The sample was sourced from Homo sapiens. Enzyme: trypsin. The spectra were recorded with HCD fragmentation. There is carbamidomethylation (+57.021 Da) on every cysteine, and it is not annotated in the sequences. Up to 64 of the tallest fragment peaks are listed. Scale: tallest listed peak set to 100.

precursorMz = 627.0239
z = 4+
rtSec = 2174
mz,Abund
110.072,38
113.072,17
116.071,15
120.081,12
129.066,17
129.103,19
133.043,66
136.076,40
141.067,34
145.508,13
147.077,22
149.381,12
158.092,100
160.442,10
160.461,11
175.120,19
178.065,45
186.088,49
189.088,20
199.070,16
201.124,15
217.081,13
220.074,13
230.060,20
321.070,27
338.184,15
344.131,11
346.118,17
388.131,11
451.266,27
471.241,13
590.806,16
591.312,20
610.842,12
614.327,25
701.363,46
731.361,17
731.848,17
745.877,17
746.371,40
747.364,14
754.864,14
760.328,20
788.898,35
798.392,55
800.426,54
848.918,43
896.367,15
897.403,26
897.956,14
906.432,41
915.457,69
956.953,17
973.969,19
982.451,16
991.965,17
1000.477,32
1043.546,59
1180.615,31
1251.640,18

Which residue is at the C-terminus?
Arginine, symbol R.

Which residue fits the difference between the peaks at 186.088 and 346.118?
The spacing of 160.030 matches cysteine (C) with carbamidomethylation, whose residue mass is 160.031.

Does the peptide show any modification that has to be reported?
Yes, it is modified: deamidation on N7.

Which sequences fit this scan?
NACCSTN[Deamidated]TSQEAHKDVSYLYR - 99%

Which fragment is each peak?
175.120  y1
338.184  y2
451.266  y3
614.327  y4
701.363  y5
800.426  y6
915.457  y7
1043.546  y8
1180.615  y9
590.806  y9 2+
1251.640  y10
754.864  y12 2+
798.392  y13 2+
848.918  y14 2+
906.432  y15 2+
956.953  y16 2+
1000.477  y17 2+
186.088  b2
346.118  b3
745.877  y12-H2O 2+
746.371  y12-NH3 2+
991.965  y17-NH3 2+
158.092  a2
189.088  int(ST)
199.070  int(TN[Deamidated]-H2O)
217.081  int(TN[Deamidated])
321.070  int(CC)
110.072  immonium H
133.043  immonium C(cam)
136.076  immonium Y
591.312  y9 2+ iso1

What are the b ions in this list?
b2 and b3.

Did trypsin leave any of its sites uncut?
Yes: after K14 (1 in all).

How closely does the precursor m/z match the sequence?
A theoretical m/z of 627.0247 puts the error at -1.3 ppm.

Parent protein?
Folate receptor alpha (FOLR1, P15328), residues 63 to 83.